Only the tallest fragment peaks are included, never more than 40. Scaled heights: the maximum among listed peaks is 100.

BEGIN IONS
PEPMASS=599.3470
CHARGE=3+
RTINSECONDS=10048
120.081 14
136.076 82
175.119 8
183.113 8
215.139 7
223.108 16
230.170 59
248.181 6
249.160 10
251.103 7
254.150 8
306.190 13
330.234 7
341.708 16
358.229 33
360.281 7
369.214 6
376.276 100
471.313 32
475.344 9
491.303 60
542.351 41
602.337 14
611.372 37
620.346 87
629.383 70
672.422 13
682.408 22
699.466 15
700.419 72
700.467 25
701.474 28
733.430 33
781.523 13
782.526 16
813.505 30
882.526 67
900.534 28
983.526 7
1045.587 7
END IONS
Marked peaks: 376.276: y1 +K(+229.16), 491.303: y2 +D, 620.346: y3 +E, 733.430: y4 +L, 983.526: y6 +SY, 358.229: b1 +(+229.16)-Q, 471.313: b2 +L, 542.351: b3 +A, 629.383: b4 +S, 700.419: b5 +A, 813.505: b6 +L, 900.534: b7 +S, 602.337: y3-18, 611.372: b4-18, 682.408: b5-18, 882.526: b7-18, 1045.587: b8-18, 330.234: a1, 672.422: a5, 223.108: int SY-28, 251.103: int SY, 136.076: imm. Y, 230.170: tag ion
Ranked matches: {"(+229.16)-QLASALSYLEDK(+229.16)": "high, 99%"}
PTMs: a TMT 6/10/11-plex tag on the N-terminus and a TMT 6/10/11-plex tag on K12
Chemical formula: C75[13C]8H136N16[15N]2O25
Calculated mass: 1795.0133 Da
Precursor error: +3.3 ppm
Explained intensity: 82%
Backbone bonds with an ion: 11 of 11
Precursor neutral mass: 1795.019 Da
Stretches of unproven order: none

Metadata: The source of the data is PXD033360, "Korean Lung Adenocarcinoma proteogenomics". The biological source of the sample is Homo sapiens. Sample details: material: lung tissue; clinical group: never-smoker lung adenocarcinoma without EGFR or ALK alteration; extract: tryptic peptides, high-pH reversed-phase fraction, global proteome; fraction: 7. Digestion enzyme: trypsin. Run on Q Exactive, fragmented with HCD.